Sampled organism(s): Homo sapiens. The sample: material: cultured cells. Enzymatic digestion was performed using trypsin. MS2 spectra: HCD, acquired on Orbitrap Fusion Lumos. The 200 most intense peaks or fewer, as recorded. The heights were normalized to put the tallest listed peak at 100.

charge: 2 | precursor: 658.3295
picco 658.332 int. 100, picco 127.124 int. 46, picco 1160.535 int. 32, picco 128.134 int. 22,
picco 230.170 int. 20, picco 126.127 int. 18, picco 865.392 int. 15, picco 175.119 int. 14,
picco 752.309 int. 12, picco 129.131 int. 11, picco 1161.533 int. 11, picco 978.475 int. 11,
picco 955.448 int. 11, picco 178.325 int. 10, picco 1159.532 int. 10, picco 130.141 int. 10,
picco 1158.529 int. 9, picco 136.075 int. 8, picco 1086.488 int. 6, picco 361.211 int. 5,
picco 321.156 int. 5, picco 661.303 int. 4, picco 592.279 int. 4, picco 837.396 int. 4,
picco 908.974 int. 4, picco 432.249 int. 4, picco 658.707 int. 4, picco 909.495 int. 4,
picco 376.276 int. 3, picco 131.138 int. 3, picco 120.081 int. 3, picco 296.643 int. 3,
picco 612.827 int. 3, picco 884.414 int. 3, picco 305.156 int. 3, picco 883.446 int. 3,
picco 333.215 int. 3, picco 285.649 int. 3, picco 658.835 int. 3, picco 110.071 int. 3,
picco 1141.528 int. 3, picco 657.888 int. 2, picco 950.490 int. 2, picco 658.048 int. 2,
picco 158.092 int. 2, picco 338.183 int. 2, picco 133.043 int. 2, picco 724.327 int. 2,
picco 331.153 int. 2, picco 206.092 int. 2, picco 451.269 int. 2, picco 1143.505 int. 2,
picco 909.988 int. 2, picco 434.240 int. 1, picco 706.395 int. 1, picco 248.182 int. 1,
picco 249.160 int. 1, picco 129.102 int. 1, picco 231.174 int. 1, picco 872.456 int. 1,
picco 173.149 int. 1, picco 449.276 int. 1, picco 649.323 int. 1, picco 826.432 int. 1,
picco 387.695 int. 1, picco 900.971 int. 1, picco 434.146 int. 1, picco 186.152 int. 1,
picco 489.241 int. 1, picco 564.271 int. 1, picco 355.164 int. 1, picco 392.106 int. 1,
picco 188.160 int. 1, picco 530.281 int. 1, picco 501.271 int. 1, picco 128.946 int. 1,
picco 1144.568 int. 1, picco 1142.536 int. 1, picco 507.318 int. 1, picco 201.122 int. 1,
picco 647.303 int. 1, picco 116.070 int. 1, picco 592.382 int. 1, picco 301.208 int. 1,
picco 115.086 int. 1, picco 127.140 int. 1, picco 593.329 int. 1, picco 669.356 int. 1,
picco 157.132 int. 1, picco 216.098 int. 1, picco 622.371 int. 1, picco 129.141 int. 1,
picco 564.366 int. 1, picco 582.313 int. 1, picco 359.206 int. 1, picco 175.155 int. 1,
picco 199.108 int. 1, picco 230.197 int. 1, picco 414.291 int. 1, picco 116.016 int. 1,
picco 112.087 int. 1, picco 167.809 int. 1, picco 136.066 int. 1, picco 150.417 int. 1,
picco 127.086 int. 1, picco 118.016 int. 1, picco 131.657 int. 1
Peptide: (+229.16)-MAC(+57.02)C(+57.02)LLYR (almost certain)
Chemical formula: C53[13C]4H95N14[15N]O14S3; Calculated monoisotopic mass: 1314.6450 Da; Mass error: -0.4 ppm; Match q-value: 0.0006; Measured neutral mass: 1314.644 Da; Cleavage: one end was not made by the enzyme; Residues whose order the peaks leave open: none
Fragment assignments: 658.332 is p++; 127.124 is reporter ion; 128.134 is reporter ion; 230.170 is intact tag; 126.127 is reporter ion; 865.392 is b(5); 175.119 is y(1); 752.309 is b(4); 129.131 is reporter ion; 978.475 is b(6); 955.448 is y(7); 130.141 is reporter ion; 136.075 is immonium Y; 361.211 is b(1); 321.156 is y(2)-NH3; 592.279 is b(3); 837.396 is a(5); 432.249 is b(2); 131.138 is reporter ion; 884.414 is y(6); 333.215 is a(1); 658.835 is p++ isotope; 1141.528 is b(7); 158.092 is y(1)-NH3; 338.183 is y(2); 133.043 is immonium C(cam); 451.269 is y(3); 434.240 is y(3)-NH3; 231.174 is intact tag isotope; 649.323 is p-H2O++; 392.106 is int. AC(+57.02)C(+57.02); 1142.536 is b(7) isotope; 129.141 is reporter ion; 112.087 is immonium R-NH3